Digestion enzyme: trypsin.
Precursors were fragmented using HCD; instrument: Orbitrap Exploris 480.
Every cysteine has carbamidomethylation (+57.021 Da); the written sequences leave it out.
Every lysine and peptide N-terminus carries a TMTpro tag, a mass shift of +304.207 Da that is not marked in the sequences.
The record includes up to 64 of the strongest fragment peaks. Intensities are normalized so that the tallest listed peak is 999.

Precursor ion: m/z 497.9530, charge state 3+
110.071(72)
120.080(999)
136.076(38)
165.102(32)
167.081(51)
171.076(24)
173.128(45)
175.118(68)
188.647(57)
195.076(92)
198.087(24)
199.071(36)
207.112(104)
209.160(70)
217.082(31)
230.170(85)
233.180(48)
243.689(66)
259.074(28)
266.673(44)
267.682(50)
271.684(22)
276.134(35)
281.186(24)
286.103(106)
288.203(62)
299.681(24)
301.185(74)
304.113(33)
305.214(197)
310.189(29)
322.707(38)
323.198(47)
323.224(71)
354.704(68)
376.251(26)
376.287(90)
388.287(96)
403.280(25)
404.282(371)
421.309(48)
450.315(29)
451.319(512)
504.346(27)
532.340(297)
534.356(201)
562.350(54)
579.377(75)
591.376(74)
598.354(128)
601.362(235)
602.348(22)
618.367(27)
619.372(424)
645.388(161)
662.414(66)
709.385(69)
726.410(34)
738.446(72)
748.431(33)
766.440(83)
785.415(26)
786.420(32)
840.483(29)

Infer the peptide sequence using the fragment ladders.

The uncharged mass of the precursor at m/z 497.9530 (3+) is 1490.837 Da.

From a start of water plus a proton (19.018), the y ions read from the C-terminal end:
y1 451.319: +432.301 = K(+304.21)
y2 598.354: +147.035 = M(+15.99)
y3 726.410: +128.056 = Q
End of the y ladder to MH+: 765.43 = a gap of unknown composition

b series from the N-terminal end, starting value H+ (1.007):
b1 404.282: +403.275 = V with the terminal +304.21
b2 532.340: +128.058 = Q
b3 619.372: +87.032 = S
b4 766.440: +147.068 = F
Whole peptide (MH+, less water) minus the last b ion: 707.39 = a gap of unknown composition

matched_peptide = VQSFQM[Oxidation]K; calculated_mass = 1490.841 Da.

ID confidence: secure
Fragment assignments: 451.319 y(1); 598.354 y(2); 299.681 y(2) 2+; 726.410 y(3); 404.282 b(1); 532.340 b(2); 619.372 b(3); 766.440 b(4); 534.356 y(2)-CH4SO; 267.682 y(2)-CH4SO 2+; 662.414 y(3)-CH4SO; 709.385 y(3)-NH3; 601.362 b(3)-H2O; 602.348 b(3)-NH3; 748.431 b(4)-H2O; 376.287 a(1); 504.346 a(2); 591.376 a(3); 738.446 a(4); 276.134 int(FQ); 120.080 immonium F; 305.214 whole tag